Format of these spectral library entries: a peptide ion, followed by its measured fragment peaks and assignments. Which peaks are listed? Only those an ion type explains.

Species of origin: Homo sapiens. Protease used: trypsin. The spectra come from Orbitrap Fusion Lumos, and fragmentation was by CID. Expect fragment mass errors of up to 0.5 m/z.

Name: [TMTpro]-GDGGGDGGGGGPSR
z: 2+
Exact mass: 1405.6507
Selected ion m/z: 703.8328
   peak_mz        int annotation
     477.2        488         b2
     478.1         37    b2 iso1
     644.3        999         y8
     645.3         92    y8 iso1
     648.3         38         b5
     694.9        269   p-H2O 2+
     763.4        783         b6
     764.3         87    b6 iso1
     877.4         31         b8
     930.4        683        y12
     931.4        133   y12 iso1
     934.4         42         b9
     991.5         49        b10
    1045.4         40        y13
    1048.5         91        b11
    1232.5         30        b13
    1233.5         29   b13 iso1
P(correct): 99%